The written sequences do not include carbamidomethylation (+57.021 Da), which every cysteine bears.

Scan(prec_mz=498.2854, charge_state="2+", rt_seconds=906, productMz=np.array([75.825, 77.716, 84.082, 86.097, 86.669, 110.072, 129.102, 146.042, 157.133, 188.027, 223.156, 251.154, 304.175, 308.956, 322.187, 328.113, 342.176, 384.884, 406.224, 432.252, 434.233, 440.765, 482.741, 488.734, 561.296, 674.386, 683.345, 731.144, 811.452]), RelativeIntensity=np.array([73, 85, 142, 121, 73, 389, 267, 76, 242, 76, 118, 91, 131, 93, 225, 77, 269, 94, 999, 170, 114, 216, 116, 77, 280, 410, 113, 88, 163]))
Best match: AIHIEERK
Probability: 0.99
Formula: C43H74N14O13 | Calculated monoisotopic mass: 994.5560 Da | Bond coverage: 4 of 7 | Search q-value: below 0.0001 | From protein: NAD-disulfide oxidoreductase (BATR1942_13880, A0ABM5M0M1) | Neutral mass: 994.556 Da
Fragment ions: 84.082 -> K-NH3 immonium | 86.097 -> L/I immonium | 110.072 -> H immonium | 129.102 -> y1-H2O | 157.133 -> a2 | 304.175 -> b3-H2O | 322.187 -> b3 | 406.224 -> y6²⁺ | 432.252 -> y3 | 561.296 -> y4 | 674.386 -> y5 | 811.452 -> y6

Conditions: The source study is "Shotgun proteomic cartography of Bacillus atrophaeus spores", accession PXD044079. Source species: Bacillus atrophaeus ATCC 9372. Recorded for this sample: strain: ATCC 9372; material: spores; extract: SDS-PAGE single band, trypsin digest. The enzyme used for digestion was trypsin. MS used: Q Exactive HF.